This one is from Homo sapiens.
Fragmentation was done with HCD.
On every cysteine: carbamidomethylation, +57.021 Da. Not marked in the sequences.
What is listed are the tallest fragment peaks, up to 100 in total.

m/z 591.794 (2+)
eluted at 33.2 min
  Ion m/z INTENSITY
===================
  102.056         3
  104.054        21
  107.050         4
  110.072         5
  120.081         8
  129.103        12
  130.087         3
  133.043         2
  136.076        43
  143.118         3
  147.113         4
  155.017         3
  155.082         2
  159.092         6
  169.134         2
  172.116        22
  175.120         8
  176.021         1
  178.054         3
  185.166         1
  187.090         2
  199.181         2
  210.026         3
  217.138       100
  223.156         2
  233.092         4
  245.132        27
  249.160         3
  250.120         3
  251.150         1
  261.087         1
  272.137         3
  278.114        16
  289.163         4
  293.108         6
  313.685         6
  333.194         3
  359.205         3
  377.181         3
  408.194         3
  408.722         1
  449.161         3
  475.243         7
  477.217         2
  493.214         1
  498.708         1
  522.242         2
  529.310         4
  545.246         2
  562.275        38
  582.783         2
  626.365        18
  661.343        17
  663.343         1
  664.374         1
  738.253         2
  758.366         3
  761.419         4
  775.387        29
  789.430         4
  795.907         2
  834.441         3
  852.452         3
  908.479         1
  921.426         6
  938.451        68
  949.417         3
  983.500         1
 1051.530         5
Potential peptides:
#1 MIYNVSWNR	confident, 99%
Mods: none | Formula: C53H79N15O14S | Calculated monoisotopic mass: 1181.5652 Da | Intensity explained: 71%
Fragment matches: 104.054 = imm. M, 136.076 = imm. Y, 159.092 = imm. W, 175.120 = y1+, 217.138 = a2+, 245.132 = b2+, 250.120 = YN-CO internal, 272.137 = y2-NH3+, 278.114 = YN internal, 289.163 = y2+, 377.181 = YNV internal, 408.194 = b3+, 475.243 = y3+, 522.242 = b4+, 545.246 = y4-NH3+, 562.275 = y4+, 582.783 = p-H2O++, 661.343 = y5+, 758.366 = y6-NH3+, 775.387 = y6+, 921.426 = y7-NH3+, 938.451 = y7+, 1051.530 = y8+
Probably mixed in: HIVLSGGSTMYPGLPSR (3+, m/z 591.31): 251.150 = b2+, 359.205 = y3+, 529.310 = y5+, 626.365 = y6+, 789.430 = y7+, 983.500 = b10+